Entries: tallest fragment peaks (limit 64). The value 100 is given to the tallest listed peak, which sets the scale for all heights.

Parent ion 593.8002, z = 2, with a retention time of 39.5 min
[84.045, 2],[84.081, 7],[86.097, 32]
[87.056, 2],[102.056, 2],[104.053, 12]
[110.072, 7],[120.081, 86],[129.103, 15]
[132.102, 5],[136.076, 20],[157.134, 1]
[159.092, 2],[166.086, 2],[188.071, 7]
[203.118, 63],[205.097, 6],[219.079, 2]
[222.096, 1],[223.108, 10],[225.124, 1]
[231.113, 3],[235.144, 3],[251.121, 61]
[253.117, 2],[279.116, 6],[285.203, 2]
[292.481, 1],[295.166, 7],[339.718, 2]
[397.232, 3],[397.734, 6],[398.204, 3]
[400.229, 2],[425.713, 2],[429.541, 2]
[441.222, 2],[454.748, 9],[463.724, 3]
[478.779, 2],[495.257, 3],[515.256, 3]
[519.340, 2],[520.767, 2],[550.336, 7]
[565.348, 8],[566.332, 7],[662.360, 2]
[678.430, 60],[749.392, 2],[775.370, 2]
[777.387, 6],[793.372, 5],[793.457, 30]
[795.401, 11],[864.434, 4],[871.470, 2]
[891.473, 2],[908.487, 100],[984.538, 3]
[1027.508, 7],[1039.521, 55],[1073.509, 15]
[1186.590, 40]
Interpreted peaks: 132.102 is y(1) +I, 295.166 is y(2) +Y, 550.336 is y(4) +RV, 678.430 is y(5) +K, 339.718 is y(5)(2+), 793.457 is y(6) +D, 397.232 is y(6)(2+), 908.487 is y(7) +D, 454.748 is y(7)(2+), 1039.521 is y(8) +M, 279.116 is b(2) +FM, 793.372 is b(6), 251.121 is a(2), 1186.590 is precursor, 285.203 is internal-KR, 400.229 is internal-DKR, 515.256 is internal-DDKR, 84.081 is imm. K-17, 86.097 is imm. L/I, 104.053 is imm. M, 120.081 is imm. F, 136.076 is imm. Y
Call: FMDDKRVYI
Est. probability: 0.99
PTMs: none | Chemical formula: C54H83N13O15S | Mass error: +0.5 ppm | Protein: Histone deacetylase 11 (HDAC11, Q96DB2) | Taxon: Homo sapiens | Neutral mass: 1185.586 Da

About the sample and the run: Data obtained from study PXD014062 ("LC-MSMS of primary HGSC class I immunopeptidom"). Organism: Homo sapiens. Take into account that no protease digestion was applied to these peptides. MS/MS acquired on Q Exactive HF.